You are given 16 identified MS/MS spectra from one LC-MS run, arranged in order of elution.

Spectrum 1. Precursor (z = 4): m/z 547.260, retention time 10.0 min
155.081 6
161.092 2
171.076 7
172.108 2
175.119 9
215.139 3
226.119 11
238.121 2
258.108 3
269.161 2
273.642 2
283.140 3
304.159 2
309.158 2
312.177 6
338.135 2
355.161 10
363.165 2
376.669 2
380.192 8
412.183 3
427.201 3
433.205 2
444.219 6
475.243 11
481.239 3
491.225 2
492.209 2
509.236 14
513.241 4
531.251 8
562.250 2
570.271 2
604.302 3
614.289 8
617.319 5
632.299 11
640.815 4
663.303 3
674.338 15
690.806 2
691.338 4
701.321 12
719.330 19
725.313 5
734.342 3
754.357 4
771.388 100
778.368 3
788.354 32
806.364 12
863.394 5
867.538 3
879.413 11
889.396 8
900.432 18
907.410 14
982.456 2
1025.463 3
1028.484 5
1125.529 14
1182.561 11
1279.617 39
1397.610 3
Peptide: SRAESTSSTPGPQEPGAAYHR [0.99]
Elemental formula: C90H140N30O34 | Cleavages seen: 17 of 20 | Protein: alpha-1,3-glucan synthase (SMACR_05986, A0A8S8ZUS7) | Species: Sordaria macrospora
Identified fragments: 155.08 = int(PG) | 175.12 = y1 | 226.12 = int(PQ) | 238.12 = y3^2+ | 258.11 = int(QE) | 273.64 = y4^2+ | 283.14 = int(GPQ) | 309.16 = y5^2+ | 312.18 = y2 | 355.16 = int(PQE) | 363.17 = int(GAAY) | 380.19 = int(PGPQ) | 412.18 = int(GPQE) | 444.22 = b4 | 475.24 = y3 | 509.24 = int(PGPQE) | 513.24 = b5-H2O | 531.25 = b5 | 604.30 = a6 | 614.29 = b6-H2O | 617.32 = y5 | 632.30 = b6 | 674.34 = y6 | 691.34 = a7 | 701.32 = b7-H2O | 719.33 = b7 | 734.34 = y14^2+ | 754.36 = y7-NH3 | 771.39 = y7 | 778.37 = a8 | 788.35 = b8-H2O | 806.36 = b8 | 863.39 = y17-NH3^2+ | 879.41 = a9 | 889.40 = b9-H2O | 900.43 = y8 | 907.41 = b9 | 1028.48 = y9 | 1125.53 = y10 | 1182.56 = y11 | 1279.62 = y12 | 1397.61 = b14-H2O

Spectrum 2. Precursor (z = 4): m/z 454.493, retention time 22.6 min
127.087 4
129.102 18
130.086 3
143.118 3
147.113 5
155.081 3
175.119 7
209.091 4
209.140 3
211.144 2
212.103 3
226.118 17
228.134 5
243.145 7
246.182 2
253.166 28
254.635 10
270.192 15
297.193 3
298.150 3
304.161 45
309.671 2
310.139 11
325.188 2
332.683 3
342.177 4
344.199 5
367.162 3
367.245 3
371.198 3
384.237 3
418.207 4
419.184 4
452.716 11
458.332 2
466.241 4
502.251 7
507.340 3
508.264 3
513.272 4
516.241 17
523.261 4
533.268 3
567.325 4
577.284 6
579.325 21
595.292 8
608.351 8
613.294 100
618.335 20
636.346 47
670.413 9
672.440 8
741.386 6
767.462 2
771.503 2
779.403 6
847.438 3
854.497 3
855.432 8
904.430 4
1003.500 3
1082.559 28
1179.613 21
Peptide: IRPPDGPGGLNKPPDER [0.99]
Elemental formula: C78H127N25O25 | Cleavages seen: 14 of 16 | Protein: Chromosome transmission fidelity protein 4 (SMACR_00006, A0A8S8ZKU1) | Species: Sordaria macrospora
Identified fragments: 127.09 = b2-NH3^2+ | 155.08 = int(GP) | 175.12 = y1 | 212.10 = int(GPG) | 228.13 = int(LN) | 243.15 = int(NK) | 253.17 = b2-NH3 | 270.19 = b2 | 304.16 = y2 | 309.67 = b6-H2O^2+ | 310.14 = int(PPD) | 325.19 = int(PGGL) | 342.18 = int(GGLN) | 367.16 = int(PPDG) | 367.25 = b3 | 371.20 = y6^2+ | 419.18 = y3 | 466.24 = int(RPPD) | 513.27 = y9^2+ | 516.24 = y4 | 533.27 = y10-NH3^2+ | 567.33 = int(PGGLNK) | 579.33 = b5 | 608.35 = a6 | 613.29 = y5 | 618.34 = b6-H2O | 636.35 = b6 | 741.39 = y6 | 847.44 = b9 | 855.43 = y7 | 1082.56 = y10 | 1179.61 = y11
Likely interfering peptide: HRVDSPPDVLVK, 3+, precursor 454.59. Ions: 147.11 = y1 | 246.18 = y2 | 458.33 = y4 | 508.26 = b4 | 595.29 = b5 | 670.41 = y6 | 767.46 = y7 | 854.50 = y8 | 904.43 = b8 | 1003.50 = b9

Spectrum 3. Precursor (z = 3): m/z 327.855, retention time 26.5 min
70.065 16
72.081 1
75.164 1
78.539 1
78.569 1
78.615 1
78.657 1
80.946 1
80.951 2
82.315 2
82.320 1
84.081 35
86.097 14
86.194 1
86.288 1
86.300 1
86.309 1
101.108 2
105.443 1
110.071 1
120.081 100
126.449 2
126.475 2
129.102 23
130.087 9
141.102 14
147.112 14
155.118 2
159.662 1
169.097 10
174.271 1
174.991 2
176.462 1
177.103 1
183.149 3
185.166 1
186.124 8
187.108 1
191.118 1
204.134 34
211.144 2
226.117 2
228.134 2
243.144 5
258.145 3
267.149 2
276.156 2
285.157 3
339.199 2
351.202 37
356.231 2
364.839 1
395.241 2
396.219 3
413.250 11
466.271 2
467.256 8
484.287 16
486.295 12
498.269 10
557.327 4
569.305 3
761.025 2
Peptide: KNLGAFFGK [0.99]
Elemental formula: C47H72N12O11 | Cleavages seen: 7 of 8 | Protein: Dienelactone hydrolase domain-containing protein (SMACR_05023, A0A8S9A2Q1) | Species: Sordaria macrospora
Identified fragments: 84.08 = immonium K-NH3 | 86.10 = immonium L/I | 101.11 = a1 | 120.08 = immonium F | 129.10 = y1-H2O | 130.09 = y1-NH3 | 147.11 = y1 | 186.12 = y2-H2O | 187.11 = y2-NH3 | 204.13 = y2 | 226.12 = b2-NH3 | 228.13 = int(NL) | 243.14 = b2 | 285.16 = y5^2+ | 339.20 = b3-NH3 | 351.20 = y3 | 356.23 = b3 | 395.24 = b4-H2O | 396.22 = b4-NH3 | 413.25 = b4 | 466.27 = b5-H2O | 467.26 = b5-NH3 | 484.29 = b5 | 498.27 = y4 | 569.31 = y5

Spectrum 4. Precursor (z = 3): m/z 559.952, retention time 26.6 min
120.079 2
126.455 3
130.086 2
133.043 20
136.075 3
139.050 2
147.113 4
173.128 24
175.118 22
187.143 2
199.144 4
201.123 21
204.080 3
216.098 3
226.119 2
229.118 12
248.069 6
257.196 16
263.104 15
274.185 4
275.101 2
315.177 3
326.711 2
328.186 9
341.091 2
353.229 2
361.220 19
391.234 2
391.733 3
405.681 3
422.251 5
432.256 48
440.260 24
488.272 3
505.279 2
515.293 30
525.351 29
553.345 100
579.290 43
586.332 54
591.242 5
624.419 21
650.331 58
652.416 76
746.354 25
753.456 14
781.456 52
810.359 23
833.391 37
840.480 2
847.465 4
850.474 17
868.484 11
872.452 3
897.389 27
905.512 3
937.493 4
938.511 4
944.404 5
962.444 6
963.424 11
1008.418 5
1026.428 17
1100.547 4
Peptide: RPVSIVESC(+57.02)AM(+15.99)ASVR [0.99]
Elemental formula: C68H120N22O23S2 | Cleavages seen: 12 of 14 | Protein: Pyruvate kinase (SMACR_04927, A0A8S8ZME6) | Species: Sordaria macrospora
Identified fragments: 133.04 = immonium C(cam) | 173.13 = int(SI-CO) | 175.12 = y1 | 201.12 = int(SI) | 229.12 = int(VE) | 248.07 = int(SC(+57.02)) | 274.19 = y2 | 326.71 = b6^2+ | 353.23 = b3 | 361.22 = y3 | 391.23 = b7^2+ | 405.68 = y7^2+ | 422.25 = b4-H2O | 432.26 = y4 | 440.26 = b4 | 515.29 = y5-CH4SO | 525.35 = a5 | 553.35 = b5 | 579.29 = y5 | 586.33 = y6-CH4SO | 624.42 = a6 | 650.33 = y6 | 652.42 = b6 | 753.46 = a7 | 781.46 = b7 | 810.36 = y7 | 833.39 = y8-CH4SO | 850.47 = b8-H2O | 868.48 = b8 | 897.39 = y8 | 1008.42 = y9-H2O | 1026.43 = y9

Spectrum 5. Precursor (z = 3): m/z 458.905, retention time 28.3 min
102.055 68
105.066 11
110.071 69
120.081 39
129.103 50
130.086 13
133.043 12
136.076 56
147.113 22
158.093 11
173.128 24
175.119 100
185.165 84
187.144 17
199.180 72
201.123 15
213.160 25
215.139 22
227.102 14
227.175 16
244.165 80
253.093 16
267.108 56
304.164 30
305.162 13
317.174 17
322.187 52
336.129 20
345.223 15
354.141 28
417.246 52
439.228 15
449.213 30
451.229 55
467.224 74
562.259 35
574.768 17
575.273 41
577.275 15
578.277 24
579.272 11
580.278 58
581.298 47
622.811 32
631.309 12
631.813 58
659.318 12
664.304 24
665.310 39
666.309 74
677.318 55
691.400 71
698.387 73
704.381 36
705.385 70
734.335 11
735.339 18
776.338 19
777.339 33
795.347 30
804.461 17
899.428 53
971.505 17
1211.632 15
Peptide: LLREEGPEEFR [0.99]
Elemental formula: C60H95N17O20 | Cleavages seen: 8 of 10 | Protein: Aspartate--tRNA ligase, cytoplasmic (SMACR_00193, A0A8S9A0Y6) | Species: Sordaria macrospora
Identified fragments: 102.06 = immonium E | 120.08 = immonium F | 158.09 = y1-NH3 | 175.12 = y1 | 199.18 = a2 | 227.18 = b2 | 305.16 = y2-NH3 | 322.19 = y2 | 451.23 = y3 | 562.26 = y4-H2O | 574.77 = y9^2+ | 580.28 = y4 | 622.81 = y10-NH3^2+ | 631.31 = y10^2+ | 659.32 = y5-H2O | 677.32 = y5 | 698.39 = b6 | 734.34 = y6
Likely interfering peptide: HESILESC(+57.02)IER, 3+, precursor 458.22. Ions: 267.11 = b2 | 304.16 = y2 | 354.14 = b3 | 417.25 = y3 | 467.22 = b4 | 577.28 = y4 | 664.30 = y5

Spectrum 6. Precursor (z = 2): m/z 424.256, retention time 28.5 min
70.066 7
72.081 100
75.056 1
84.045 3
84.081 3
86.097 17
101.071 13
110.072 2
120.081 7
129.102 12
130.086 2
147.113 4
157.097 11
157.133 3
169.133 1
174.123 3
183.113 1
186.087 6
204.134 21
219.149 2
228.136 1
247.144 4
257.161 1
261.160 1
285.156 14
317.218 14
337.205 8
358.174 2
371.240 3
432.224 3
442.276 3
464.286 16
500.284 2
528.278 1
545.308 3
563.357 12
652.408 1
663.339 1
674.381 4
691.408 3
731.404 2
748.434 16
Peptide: VGQVFLGK [0.99]
Elemental formula: C40H66N10O10 | Cleavages seen: 7 of 7 | Protein: Ribokinase (SMACR_01807, A0A8S9A899) | Species: Sordaria macrospora
Identified fragments: 72.08 = immonium V | 84.05 = immonium Q-NH3 | 84.08 = immonium K-NH3 | 86.10 = immonium L/I | 101.07 = immonium Q | 120.08 = immonium F | 129.10 = a2 | 130.09 = y1-NH3 | 147.11 = y1 | 157.10 = b2 | 186.09 = int(GQ) | 204.13 = y2 | 219.15 = int(VF-CO) | 228.14 = int(QV) | 247.14 = int(VF) | 257.16 = a3 | 261.16 = int(FL) | 285.16 = b3 | 317.22 = y3 | 432.22 = int(GQVF) | 464.29 = y4 | 563.36 = y5 | 674.38 = y6-NH3 | 691.41 = y6 | 731.40 = y7-NH3 | 748.43 = y7

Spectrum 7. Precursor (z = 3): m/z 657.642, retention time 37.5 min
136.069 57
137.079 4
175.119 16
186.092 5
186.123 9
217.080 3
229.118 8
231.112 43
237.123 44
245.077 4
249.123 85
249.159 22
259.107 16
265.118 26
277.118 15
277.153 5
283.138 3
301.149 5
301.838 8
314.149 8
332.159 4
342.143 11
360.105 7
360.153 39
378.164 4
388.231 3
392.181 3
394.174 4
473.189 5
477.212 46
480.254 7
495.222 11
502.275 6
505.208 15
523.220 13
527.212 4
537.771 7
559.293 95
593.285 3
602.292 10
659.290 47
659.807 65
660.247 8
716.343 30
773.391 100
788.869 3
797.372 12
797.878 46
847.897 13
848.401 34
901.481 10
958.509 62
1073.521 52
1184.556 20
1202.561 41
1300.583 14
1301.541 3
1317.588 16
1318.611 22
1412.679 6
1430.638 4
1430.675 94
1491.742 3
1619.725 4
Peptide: EFTYIDEDGKDVGNNVR [0.99]
Elemental formula: C84H127N23O32 | Cleavages seen: 13 of 16 | Protein: ENTH domain-containing protein (SMACR_03415, A0A8S8ZF98) | Species: Sordaria macrospora
Identified fragments: 175.12 = y1 | 186.12 = int(GK) | 217.08 = int(DE-CO) | 229.12 = int(ID) | 237.12 = int(TY-CO) | 245.08 = int(DE) | 249.12 = a2 | 249.16 = int(YI-CO) | 259.11 = b2-H2O | 265.12 = int(TY) | 277.12 = b2 | 277.15 = int(YI) | 301.15 = int(DGK) | 360.11 = int(DED) | 360.15 = b3-H2O | 378.16 = b3 | 388.23 = y3 | 392.18 = int(YID) | 473.19 = int(IDED) | 502.28 = y4 | 523.22 = b4-H2O | 559.29 = y5 | 593.29 = y11-NH3^2+ | 773.39 = y7 | 788.87 = y14-NH3^2+ | 797.37 = y14^2+ | 847.90 = y15^2+ | 901.48 = y8 | 958.51 = y9 | 1073.52 = y10 | 1184.56 = y11-H2O | 1202.56 = y11 | 1300.58 = y12-NH3 | 1317.59 = y12 | 1412.68 = y13-H2O | 1430.68 = y13

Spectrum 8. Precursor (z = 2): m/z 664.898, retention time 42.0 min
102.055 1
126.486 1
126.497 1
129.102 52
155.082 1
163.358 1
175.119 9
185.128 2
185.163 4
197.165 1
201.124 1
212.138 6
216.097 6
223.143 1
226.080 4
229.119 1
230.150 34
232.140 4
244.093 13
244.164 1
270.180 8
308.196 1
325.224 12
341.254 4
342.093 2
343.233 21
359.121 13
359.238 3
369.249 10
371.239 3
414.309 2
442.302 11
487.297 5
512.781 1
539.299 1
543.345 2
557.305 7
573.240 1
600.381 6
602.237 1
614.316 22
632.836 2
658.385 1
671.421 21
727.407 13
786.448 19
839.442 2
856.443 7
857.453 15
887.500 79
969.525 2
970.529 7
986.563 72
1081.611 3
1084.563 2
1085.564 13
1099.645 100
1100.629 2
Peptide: TKLVTDAIQAIR [0.99]
Elemental formula: C58H105N17O18 | Cleavages seen: 9 of 11 | Protein: Clp R domain-containing protein (SMACR_08097, A0A8S8ZQW4) | Species: Sordaria macrospora
Identified fragments: 175.12 = y1 | 185.13 = int(AI) | 201.12 = int(VT) | 212.14 = b2-H2O | 230.15 = b2 | 325.22 = b3-H2O | 341.25 = int(KLV) | 343.23 = b3 | 359.24 = y3 | 414.31 = a4 | 442.30 = b4 | 487.30 = y4 | 512.78 = b10-NH3^2+ | 543.35 = b5 | 600.38 = y5 | 658.39 = b6 | 671.42 = y6 | 786.45 = y7 | 887.50 = y8 | 969.53 = y9-NH3 | 986.56 = y9 | 1099.65 = y10
Likely interfering peptide: NEDIELGPVEGR, 2+, precursor 664.33. Ions: 232.14 = y2 | 244.09 = b2 | 359.12 = b3 | 557.31 = y5 | 727.41 = y7 | 1084.56 = y10

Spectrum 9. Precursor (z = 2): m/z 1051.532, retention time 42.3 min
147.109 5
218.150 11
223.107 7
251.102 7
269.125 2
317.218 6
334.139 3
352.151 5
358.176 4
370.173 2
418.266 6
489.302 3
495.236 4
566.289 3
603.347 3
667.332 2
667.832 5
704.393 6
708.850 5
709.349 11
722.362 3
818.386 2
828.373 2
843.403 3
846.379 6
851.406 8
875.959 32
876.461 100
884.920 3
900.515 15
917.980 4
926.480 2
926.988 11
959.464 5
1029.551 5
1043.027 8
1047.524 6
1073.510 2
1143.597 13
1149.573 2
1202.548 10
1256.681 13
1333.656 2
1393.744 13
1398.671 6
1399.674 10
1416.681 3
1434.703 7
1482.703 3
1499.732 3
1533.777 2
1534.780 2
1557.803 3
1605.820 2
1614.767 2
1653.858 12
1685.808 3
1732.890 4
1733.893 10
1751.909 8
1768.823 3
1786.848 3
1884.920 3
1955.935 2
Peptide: SYTPPYHLNEPVTNATVAK [0.99]
Elemental formula: C95H144N24O30 | Cleavages seen: 15 of 18 | Protein: Dehydrogenase FUB6 (SMACR_05844, A0A8S8ZIN7) | Species: Sordaria macrospora
Identified fragments: 218.15 = y2 | 223.11 = a2 | 251.10 = b2 | 317.22 = y3 | 334.14 = b3-H2O | 352.15 = b3 | 358.18 = int(PPY) | 418.27 = y4 | 489.30 = y5 | 495.24 = int(PPYH) | 603.35 = y6 | 704.39 = y7 | 722.36 = int(PPYHLN) | 818.39 = a7 | 828.37 = b7-H2O | 846.38 = b7 | 875.96 = y16^2+ | 884.92 = b16-NH3^2+ | 900.52 = y9 | 917.98 = y17-NH3^2+ | 926.48 = y17^2+ | 959.46 = b8 | 1029.55 = y10 | 1043.03 = precursor-NH3^2+ | 1073.51 = b9 | 1143.60 = y11 | 1202.55 = b10 | 1256.68 = y12 | 1393.74 = y13 | 1398.67 = b12 | 1482.70 = b13-NH3 | 1499.73 = b13 | 1653.86 = y15 | 1732.89 = y16-H2O | 1733.89 = y16-NH3 | 1768.82 = b16-NH3 | 1884.92 = b17 | 1955.94 = b18

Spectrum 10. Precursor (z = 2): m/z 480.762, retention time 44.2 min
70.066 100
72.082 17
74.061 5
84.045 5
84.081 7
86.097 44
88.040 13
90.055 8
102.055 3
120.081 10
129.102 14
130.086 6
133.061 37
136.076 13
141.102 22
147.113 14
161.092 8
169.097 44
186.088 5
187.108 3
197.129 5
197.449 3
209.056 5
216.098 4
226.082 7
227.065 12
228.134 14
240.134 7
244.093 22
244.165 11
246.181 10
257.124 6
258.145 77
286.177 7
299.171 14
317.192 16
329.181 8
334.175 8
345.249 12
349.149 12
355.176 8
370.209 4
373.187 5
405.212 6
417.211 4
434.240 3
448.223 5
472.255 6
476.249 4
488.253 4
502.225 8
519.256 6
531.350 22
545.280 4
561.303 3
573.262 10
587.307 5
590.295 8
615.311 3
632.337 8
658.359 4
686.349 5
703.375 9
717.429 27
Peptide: DQWSVVVK [0.98]
Elemental formula: C44H69N11O13 | Cleavages seen: 5 of 7 | Protein: Uncharacterized protein (SMACR_09361, A0A8S8ZBH2) | Species: Sordaria macrospora
Identified fragments: 72.08 = immonium V | 84.05 = immonium Q-NH3 | 84.08 = immonium K-NH3 | 88.04 = a1 | 129.10 = y1-H2O | 130.09 = y1-NH3 | 147.11 = y1 | 216.10 = a2 | 226.08 = b2-H2O | 227.07 = b2-NH3 | 244.09 = b2 | 246.18 = y2 | 286.18 = int(SVV) | 345.25 = y3 | 355.18 = int(WSV-H2O) | 373.19 = int(WSV) | 472.26 = int(WSVV) | 531.35 = y5 | 717.43 = y6

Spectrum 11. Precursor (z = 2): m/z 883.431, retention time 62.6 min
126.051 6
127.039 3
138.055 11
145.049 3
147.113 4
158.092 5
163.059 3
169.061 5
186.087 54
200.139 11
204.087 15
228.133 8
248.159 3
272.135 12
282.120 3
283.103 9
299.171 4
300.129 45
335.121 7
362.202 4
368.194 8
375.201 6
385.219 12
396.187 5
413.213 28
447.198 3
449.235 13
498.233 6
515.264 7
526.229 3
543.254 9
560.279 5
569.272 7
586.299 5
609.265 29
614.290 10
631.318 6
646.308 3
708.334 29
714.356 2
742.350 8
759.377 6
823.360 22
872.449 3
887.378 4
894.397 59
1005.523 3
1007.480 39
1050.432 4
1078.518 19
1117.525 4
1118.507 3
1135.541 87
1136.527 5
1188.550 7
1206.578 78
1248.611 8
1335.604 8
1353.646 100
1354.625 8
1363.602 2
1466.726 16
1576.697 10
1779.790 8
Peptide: NANIFAGAIADVC(+57.02)SNTK [0.99]
Elemental formula: C74H120N22O26S | Cleavages seen: 15 of 16 | Protein: Cytoskeleton assembly control protein SLA2 (SMACR_05400, A0A8S8ZMF4) | Species: Sordaria macrospora
Identified fragments: 147.11 = y1 | 158.09 = a2 | 169.06 = b2-NH3 | 186.09 = b2 | 200.14 = int(NI-CO) | 228.13 = int(NI) | 248.16 = y2 | 272.14 = a3 | 282.12 = b3-H2O | 283.10 = b3-NH3 | 299.17 = int(ANI) | 300.13 = b3 | 362.20 = y3 | 375.20 = int(NIF) | 385.22 = a4 | 396.19 = b4-NH3 | 413.21 = b4 | 449.24 = y4 | 543.25 = b5-NH3 | 560.28 = b5 | 609.27 = y5 | 614.29 = b6-NH3 | 631.32 = b6 | 708.33 = y6 | 742.35 = b8-NH3 | 759.38 = b8 | 823.36 = y7 | 894.40 = y8 | 1007.48 = y9 | 1078.52 = y10 | 1117.53 = y11-H2O | 1118.51 = y11-NH3 | 1135.54 = y11 | 1206.58 = y12 | 1353.65 = y13 | 1466.73 = y14

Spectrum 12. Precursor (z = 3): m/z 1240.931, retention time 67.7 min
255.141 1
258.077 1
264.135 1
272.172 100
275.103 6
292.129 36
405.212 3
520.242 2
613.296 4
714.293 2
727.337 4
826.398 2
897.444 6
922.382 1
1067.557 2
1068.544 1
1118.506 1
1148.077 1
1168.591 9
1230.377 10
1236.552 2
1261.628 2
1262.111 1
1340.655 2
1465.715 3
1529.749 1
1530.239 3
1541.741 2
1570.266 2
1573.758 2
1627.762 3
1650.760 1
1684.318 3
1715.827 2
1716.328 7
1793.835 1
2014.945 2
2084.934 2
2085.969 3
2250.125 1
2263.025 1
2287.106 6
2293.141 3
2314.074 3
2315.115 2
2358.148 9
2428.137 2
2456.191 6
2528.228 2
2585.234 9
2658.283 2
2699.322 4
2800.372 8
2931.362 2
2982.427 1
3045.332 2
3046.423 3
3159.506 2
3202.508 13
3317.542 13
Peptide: YQIDGSEETIEVATTRPETM(+15.99)LGDTGIAVNPEDPR [0.90]
Elemental formula: C156H250N42O61S | Cleavages seen: 15 of 33 | Protein: Valine--tRNA ligase, mitochondrial (SMACR_05409, A0A8S8ZMW2) | Species: Sordaria macrospora
Identified fragments: 255.14 = y2-NH3 | 264.14 = a2 | 272.17 = y2 | 275.10 = b2-NH3 | 292.13 = b2 | 405.21 = b3 | 520.24 = b4 | 613.30 = y5 | 727.34 = y6 | 826.40 = y7 | 897.44 = y8 | 922.38 = b8 | 1067.56 = y10 | 1118.51 = b10-H2O | 1168.59 = y11 | 1340.66 = y13 | 1716.33 = b32-H2O^2+ | 1793.84 = b16 | 2293.14 = y22-CH4SO | 2456.19 = y23 | 2585.23 = y24 | 3317.54 = b31-NH3

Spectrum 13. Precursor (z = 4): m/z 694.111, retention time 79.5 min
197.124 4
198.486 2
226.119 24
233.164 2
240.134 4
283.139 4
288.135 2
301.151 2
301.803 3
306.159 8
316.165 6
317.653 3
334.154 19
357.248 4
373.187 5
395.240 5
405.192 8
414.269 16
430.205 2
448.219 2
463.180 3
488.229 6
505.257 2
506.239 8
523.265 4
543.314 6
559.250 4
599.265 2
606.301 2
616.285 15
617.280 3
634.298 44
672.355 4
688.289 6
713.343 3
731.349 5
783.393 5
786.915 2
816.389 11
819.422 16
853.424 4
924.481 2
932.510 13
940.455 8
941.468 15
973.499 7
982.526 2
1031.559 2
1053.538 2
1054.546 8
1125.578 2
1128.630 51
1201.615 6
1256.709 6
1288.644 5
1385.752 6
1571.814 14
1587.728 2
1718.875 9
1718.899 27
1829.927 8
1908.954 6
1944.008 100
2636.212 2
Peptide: FWATQPVPQFGEEKPVIFEEGPLK [0.99]
Elemental formula: C133H193N29O36 | Cleavages seen: 17 of 23 | Protein: Glycylpeptide N-tetradecanoyltransferase (SMACR_07452, A0A8S8ZCQ8) | Species: Sordaria macrospora
Identified fragments: 226.12 = int(QP) | 283.14 = int(ATQ-H2O) | 301.15 = int(ATQ) | 306.16 = a2 | 334.15 = b2 | 357.25 = y3 | 373.19 = int(PQF) | 405.19 = b3 | 414.27 = y4 | 430.21 = int(PQFG) | 463.18 = int(FGEE) | 488.23 = b4-H2O | 506.24 = b4 | 543.31 = y5 | 559.25 = int(PQFGE) | 606.30 = a5 | 616.29 = b5-H2O | 634.30 = b5 | 672.36 = y6 | 688.29 = int(PQFGEE) | 713.34 = b6-H2O | 731.35 = b6 | 819.42 = y7 | 932.51 = y8 | 1125.58 = y20-H2O^2+ | 1128.63 = y10 | 1256.71 = y11 | 1385.75 = y12 | 1571.81 = y14 | 1718.90 = y15 | 1829.93 = y16-NH3 | 1944.01 = y17

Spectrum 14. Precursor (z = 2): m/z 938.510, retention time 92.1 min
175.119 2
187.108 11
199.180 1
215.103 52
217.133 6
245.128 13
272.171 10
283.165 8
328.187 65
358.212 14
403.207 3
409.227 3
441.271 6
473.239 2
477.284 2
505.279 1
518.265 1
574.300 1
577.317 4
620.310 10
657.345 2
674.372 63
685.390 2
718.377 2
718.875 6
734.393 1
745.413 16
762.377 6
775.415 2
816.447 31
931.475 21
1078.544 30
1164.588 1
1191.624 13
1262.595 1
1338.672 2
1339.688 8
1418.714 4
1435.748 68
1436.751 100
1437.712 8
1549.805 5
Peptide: DVLLPFLFDAAPPAHPR [0.99]
Elemental formula: C90H134N22O22 | Cleavages seen: 13 of 16 | Protein: Leukotriene A-4 hydrolase homolog (SMACR_09169, A0A8S9A0X3) | Species: Sordaria macrospora
Identified fragments: 175.12 = y1 | 187.11 = a2 | 215.10 = b2 | 217.13 = int(PF-CO) | 245.13 = int(PF) | 272.17 = y2 | 328.19 = b3 | 358.21 = int(LPF) | 403.21 = int(PPAH) | 409.23 = y3 | 441.27 = b4 | 505.28 = int(PFLF) | 577.32 = y5 | 620.31 = int(PFLFD) | 657.35 = y6-NH3 | 674.37 = y6 | 685.39 = b6 | 718.38 = y13^2+ | 745.41 = y7 | 816.45 = y8 | 931.48 = y9 | 1078.54 = y10 | 1191.62 = y11 | 1418.71 = y13-NH3 | 1435.75 = y13 | 1436.75 = y13 13C

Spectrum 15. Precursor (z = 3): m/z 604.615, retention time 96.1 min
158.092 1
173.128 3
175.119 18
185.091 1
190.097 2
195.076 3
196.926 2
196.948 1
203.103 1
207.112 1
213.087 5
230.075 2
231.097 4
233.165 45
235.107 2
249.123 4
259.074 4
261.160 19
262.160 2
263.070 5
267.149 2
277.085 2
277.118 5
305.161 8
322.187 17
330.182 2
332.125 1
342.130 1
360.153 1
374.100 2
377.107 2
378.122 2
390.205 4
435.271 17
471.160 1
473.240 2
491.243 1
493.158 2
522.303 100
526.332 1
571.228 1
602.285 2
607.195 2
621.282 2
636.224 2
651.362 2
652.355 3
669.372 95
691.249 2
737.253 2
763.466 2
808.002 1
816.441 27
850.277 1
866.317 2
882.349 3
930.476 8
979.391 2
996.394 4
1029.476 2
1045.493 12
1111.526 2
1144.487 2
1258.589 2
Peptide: LFETEM(+15.99)DNFFSLFR [0.99]
Elemental formula: C84H118N18O25S | Cleavages seen: 11 of 13 | Protein: UTP--glucose-1-phosphate uridylyltransferase (SMACR_04810, A0A8S8ZWD4) | Species: Sordaria macrospora
Identified fragments: 158.09 = y1-NH3 | 175.12 = y1 | 203.10 = int(ET-CO) | 207.11 = int(FS-CO) | 213.09 = int(ET-H2O) | 230.08 = int(DN) | 231.10 = int(ET) | 233.17 = a2 | 235.11 = int(FS) | 249.12 = int(FE-CO) | 259.07 = int(EM(+15.99)-H2O) | 261.16 = b2 | 263.07 = int(M(+15.99)D) | 277.09 = int(EM(+15.99)) | 277.12 = int(FE) | 305.16 = y2-NH3 | 322.19 = y2 | 390.21 = b3 | 435.27 = y3 | 473.24 = b4-H2O | 491.24 = b4 | 493.16 = int(TEM(+15.99)D) | 522.30 = y4 | 602.29 = b5-H2O | 651.36 = y5-H2O | 652.36 = y5-NH3 | 669.37 = y5 | 816.44 = y6 | 882.35 = b7 | 930.48 = y7 | 996.39 = b8 | 1045.49 = y8

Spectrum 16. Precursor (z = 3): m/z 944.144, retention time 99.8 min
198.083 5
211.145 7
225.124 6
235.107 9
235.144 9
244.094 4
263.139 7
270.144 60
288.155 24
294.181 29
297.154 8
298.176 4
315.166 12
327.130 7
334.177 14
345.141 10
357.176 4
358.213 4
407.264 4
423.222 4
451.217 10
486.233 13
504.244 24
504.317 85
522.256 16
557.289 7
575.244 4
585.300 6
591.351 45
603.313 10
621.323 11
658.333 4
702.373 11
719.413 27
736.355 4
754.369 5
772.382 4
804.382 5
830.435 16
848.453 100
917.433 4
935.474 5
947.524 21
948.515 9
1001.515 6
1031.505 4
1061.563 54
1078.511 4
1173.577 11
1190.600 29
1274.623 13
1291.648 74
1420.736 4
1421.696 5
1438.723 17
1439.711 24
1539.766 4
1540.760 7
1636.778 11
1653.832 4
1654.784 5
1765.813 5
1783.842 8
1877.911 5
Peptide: STVYAVNSLLENTFTENVEQSPLFK [0.99]
Elemental formula: C127H196N30O43 | Cleavages seen: 18 of 24 | Protein: Heterokaryon incompatibility domain-containing protein (SMACR_00042, A0A8S8ZG63) | Species: Sordaria macrospora
Identified fragments: 211.15 = int(PL) | 235.11 = int(YA) | 235.14 = int(VY-CO) | 244.09 = int(EN) | 263.14 = int(VY) | 270.14 = b3-H2O | 288.16 = b3 | 294.18 = y2 | 297.15 = int(NSL-H2O) | 298.18 = int(SPL) | 315.17 = int(NSL) | 327.13 = int(ENT-H2O) | 334.18 = int(VYA) | 345.14 = int(ENT) | 357.18 = int(LEN) | 358.21 = int(PLF) | 407.26 = y3 | 423.22 = a4 | 451.22 = b4 | 504.24 = b5-H2O | 504.32 = y4 | 522.26 = b5 | 591.35 = y5 | 603.31 = b6-H2O | 621.32 = b6 | 702.37 = y6-NH3 | 719.41 = y6 | 804.38 = b8-H2O | 830.44 = y7-H2O | 848.45 = y7 | 935.47 = b9 | 947.52 = y8 | 1061.56 = y9 | 1173.58 = y10-NH3 | 1190.60 = y10 | 1274.62 = b12-NH3 | 1291.65 = b12 | 1421.70 = y12-NH3 | 1438.72 = y12 | 1539.77 = b14 | 1540.76 = b14 13C | 1636.78 = y14-NH3 | 1653.83 = y14 | 1765.81 = y15-NH3 | 1877.91 = y16-H2O

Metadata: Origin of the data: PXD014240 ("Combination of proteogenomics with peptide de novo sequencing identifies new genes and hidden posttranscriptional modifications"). The sample under study is from Sordaria macrospora. Sample conditions: strain: R19027 (wild type); genotype: wild type; genome: PRJNA391581; material: mycelium; time: 7 days; medium: BMM liquid medium; method: trypsin digestion, pH 8. Cleaved with trypsin.